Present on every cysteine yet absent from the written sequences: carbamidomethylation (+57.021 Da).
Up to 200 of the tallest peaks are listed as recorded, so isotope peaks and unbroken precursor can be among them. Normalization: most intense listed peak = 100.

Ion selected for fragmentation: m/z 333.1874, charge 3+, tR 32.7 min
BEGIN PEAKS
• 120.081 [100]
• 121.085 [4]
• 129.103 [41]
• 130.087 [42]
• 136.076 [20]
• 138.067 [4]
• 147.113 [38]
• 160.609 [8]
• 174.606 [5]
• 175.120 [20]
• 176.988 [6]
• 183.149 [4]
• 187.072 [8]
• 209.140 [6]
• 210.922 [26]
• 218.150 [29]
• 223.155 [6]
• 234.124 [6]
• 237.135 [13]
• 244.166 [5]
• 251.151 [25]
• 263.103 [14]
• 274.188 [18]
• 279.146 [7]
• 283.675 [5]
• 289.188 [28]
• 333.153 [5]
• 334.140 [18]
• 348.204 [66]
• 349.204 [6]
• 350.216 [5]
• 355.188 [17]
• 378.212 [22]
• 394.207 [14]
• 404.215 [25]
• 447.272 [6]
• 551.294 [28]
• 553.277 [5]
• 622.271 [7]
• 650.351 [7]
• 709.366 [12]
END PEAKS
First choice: PLHVFDAAK
Certainty: very high
Mods: none
Theoretical neutral mass: 996.5393 Da
Share of listed intensity explained: 73%
Bonds covered: 7 of 8
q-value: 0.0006
From protein: Phenylalanine--tRNA ligase beta subunit (pheT, Q57AD9)
Organism: Brucella abortus
Neutral mass: 996.540 Da
Residues the ladder does not order: P1-L2
Peak assignments:
- 120.081: Imm-F
- 121.085: Imm-F 13C
- 129.103: y1-H2O
- 130.087: y1-NH3
- 147.113: y1
- 174.606: b3++
- 183.149: a2
- 187.072: internal DA
- 209.140: internal HV-CO
- 218.150: y2
- 223.155: internal LH-CO
- 237.135: internal HV
- 251.151: internal LH
- 263.103: internal FD
- 289.188: y3
- 334.140: internal FDA
- 348.204: b3
- 349.204: b3 13C
- 355.188: b6++
- 394.207: y7++
- 404.215: y4
- 447.272: b4
- 650.351: y6
- 709.366: b6

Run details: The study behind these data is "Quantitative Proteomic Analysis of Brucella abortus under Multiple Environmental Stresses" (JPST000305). Species: Brucella abortus. Sample conditions: strain: 104-M; material: cells. The peptides come from proteins digested with trypsin. Instrument = Q Exactive.